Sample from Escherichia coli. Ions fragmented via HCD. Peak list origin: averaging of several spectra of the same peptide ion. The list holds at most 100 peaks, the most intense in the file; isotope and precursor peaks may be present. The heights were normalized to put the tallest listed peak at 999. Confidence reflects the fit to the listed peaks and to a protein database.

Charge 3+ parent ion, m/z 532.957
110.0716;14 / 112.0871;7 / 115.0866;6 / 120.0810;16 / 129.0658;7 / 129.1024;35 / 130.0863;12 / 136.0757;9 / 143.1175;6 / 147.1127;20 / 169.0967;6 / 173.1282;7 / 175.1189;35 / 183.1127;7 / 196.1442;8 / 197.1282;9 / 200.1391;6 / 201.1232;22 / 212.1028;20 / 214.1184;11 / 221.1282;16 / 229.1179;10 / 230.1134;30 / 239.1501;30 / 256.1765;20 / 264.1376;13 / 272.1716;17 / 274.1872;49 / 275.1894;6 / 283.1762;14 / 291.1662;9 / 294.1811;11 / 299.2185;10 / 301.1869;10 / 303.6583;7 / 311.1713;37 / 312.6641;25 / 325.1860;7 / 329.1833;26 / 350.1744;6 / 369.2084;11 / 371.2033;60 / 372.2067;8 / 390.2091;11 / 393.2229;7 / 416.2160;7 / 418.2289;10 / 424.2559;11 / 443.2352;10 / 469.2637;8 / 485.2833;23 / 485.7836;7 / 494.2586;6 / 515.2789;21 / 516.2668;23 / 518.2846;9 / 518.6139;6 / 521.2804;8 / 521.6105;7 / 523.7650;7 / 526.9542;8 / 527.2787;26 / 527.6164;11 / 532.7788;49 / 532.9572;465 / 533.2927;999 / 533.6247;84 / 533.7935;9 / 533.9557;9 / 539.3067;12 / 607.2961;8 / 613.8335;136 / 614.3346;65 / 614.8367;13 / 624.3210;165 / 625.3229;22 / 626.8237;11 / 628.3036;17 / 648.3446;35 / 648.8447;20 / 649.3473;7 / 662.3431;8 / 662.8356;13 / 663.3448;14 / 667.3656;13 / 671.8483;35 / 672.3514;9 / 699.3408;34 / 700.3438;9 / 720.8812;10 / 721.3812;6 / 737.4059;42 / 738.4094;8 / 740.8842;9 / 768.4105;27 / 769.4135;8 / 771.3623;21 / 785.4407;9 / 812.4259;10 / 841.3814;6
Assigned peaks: 175.1189 (y1), 272.1716 (y2), 785.4407 (y6), 393.2229 (y6++), 485.2833 (y8++), 613.8335 (y11++), 256.1765 (b2), 371.2033 (b3), 628.3036 (b6), 699.3408 (b7), 350.1744 (b7++), 812.4259 (b8), 663.3448 (b12++), 539.3067 (y4-NH3), 667.3656 (y5-NH3), 768.4105 (y6-NH3), 662.3431 (y12-H2O++), 662.8356 (y12-NH3++), 740.8842 (y13-NH3++), 239.1501 (b2-NH3), 120.0810 (b2-NH3++), 526.9542 (precursor-H2O+++), 527.2787 (precursor-NH3+++), 532.9572 (precursor+++), 112.0871 (imm. R-NH3), 372.2067 (b3 iso1), 485.7836 (y8++ iso1), 527.6164 (precursor-NH3+++ iso1), 614.3346 (y11++ iso1), 614.8367 (y11++ iso2), 700.3438 (b7 iso1), 769.4135 (y6-NH3 iso1)
Best hit: VRN[Deamidated]GAEAITQQRPR 99%
Molecular formula: C65H113N25O22
Calculated mass: 1595.8492 Da
Intensity explained: 34%
Cleavages seen: 7 of 13
Source protein: HTH-type transcriptional regulator UlaR (ulaR, P0A9W0)
Position in protein: 52-65
Protein's organism: Escherichia coli